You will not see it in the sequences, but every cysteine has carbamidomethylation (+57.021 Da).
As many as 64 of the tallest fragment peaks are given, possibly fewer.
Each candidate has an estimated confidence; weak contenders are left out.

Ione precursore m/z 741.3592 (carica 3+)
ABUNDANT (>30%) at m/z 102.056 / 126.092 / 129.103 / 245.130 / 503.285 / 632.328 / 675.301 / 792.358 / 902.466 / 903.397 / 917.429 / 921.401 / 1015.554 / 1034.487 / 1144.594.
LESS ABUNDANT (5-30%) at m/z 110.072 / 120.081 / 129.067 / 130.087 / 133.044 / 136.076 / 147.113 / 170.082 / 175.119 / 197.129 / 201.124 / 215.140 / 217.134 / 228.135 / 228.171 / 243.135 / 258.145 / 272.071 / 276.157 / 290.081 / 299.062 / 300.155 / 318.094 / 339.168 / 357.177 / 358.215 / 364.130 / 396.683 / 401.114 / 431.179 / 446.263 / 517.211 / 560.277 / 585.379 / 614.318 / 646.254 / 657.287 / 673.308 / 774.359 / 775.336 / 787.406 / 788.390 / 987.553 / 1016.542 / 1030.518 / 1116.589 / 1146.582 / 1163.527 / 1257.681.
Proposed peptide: KVPFISDDLEIECEGK[+86.0004]EK, probability 50%; KVPFLSDDLEIECEGK[+86.0004]EK, probability 50%
These differ only by I and L, which have the same mass.
Neutral mass: 2221.056 Da
Fragment matches (top candidate): [(147.11, "y1"), (276.16, "y2"), (228.17, "b2"), (585.38, "b5"), (902.47, "b8"), (1015.55, "b9"), (1144.59, "b10"), (1257.68, "b11"), (129.10, "y1-H2O"), (130.09, "y1-NH3"), (258.15, "y2-H2O"), (228.14, "b4-NH3^2"), (987.55, "a9"), (1116.59, "a10"), (318.09, "internal-SDD"), (358.22, "internal-PFI"), (431.18, "internal-ISDD"), (560.28, "internal-PFISD"), (675.30, "internal-PFISDD"), (102.06, "imm. E"), (120.08, "imm. F"), (133.04, "imm. C(cam)"), (1016.54, "b9 iso1")]

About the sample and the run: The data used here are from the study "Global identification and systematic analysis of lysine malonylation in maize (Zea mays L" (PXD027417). The analysed material came from Zea mays. Experimental condition: strain: Qingnong-11; material: young leaves; time: four-leaf stage; setting: greenhouse, 25 °C; extract: anti-malonyllysine antibody enrichment of tryptic peptides. Cleavage enzyme: trypsin. Spectra were recorded on Q Exactive Plus using HCD fragmentation.